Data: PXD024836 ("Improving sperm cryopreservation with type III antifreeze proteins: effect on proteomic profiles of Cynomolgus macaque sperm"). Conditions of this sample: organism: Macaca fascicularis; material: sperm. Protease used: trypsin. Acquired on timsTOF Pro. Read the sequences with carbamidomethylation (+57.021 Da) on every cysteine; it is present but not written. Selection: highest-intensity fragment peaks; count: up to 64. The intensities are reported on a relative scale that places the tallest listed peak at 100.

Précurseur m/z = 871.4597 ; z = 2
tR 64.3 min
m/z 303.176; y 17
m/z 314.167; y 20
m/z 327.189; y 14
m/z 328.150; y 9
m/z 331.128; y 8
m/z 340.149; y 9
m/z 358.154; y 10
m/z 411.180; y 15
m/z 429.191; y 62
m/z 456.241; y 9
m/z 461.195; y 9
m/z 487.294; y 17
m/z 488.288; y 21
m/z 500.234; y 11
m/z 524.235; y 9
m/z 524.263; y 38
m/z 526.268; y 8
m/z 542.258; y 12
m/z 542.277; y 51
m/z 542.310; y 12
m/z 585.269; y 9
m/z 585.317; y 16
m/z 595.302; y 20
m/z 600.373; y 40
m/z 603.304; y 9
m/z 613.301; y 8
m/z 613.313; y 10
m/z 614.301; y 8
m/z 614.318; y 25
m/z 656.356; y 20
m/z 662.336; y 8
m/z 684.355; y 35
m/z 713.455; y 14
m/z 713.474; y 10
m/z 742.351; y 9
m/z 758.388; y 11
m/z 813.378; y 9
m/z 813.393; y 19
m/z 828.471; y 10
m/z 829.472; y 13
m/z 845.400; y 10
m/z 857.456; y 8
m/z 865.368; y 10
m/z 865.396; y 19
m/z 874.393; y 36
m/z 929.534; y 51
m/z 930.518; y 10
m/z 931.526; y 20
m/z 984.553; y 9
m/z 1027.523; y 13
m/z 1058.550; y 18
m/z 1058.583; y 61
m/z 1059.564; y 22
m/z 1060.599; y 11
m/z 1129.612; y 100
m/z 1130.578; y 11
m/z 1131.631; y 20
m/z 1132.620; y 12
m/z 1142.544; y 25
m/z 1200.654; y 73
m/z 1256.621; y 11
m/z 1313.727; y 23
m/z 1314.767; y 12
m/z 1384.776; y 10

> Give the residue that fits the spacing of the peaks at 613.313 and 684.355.
Difference 71.042, in line with alanine (A) (residue mass 71.037).

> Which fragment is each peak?
303.176: y2 +QR; 487.294: y4 +LA; 600.373: y5 +L; 713.474: y6 +L; 828.471: y7 +D; 929.534: y8 +T; 1058.583: y9 +E; 1129.612: y10 +A; 1200.654: y11 +A; 1313.727: y12 +L; 1384.776: y13 +A; 358.154: b3 +EVE; 429.191: b4 +A; 542.277: b5 +L; 613.313: b6 +A; 684.355: b7 +A; 813.393: b8 +E; 1142.544: b11 +TDL; 340.149: b3-H2O; 411.180: b4-H2O; 524.263: b5-H2O; 595.302: b6-H2O; 585.317: a6; 656.356: a7; 314.167: int(EAL)

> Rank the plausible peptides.
EVEALAAETDLLLAQR
Assignment confidence: 99%

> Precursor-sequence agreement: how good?
The m/z should be 871.4702 in theory, so the error is -12.0 ppm.

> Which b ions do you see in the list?
b3, b4, b5, b6, b7, b8 and b11.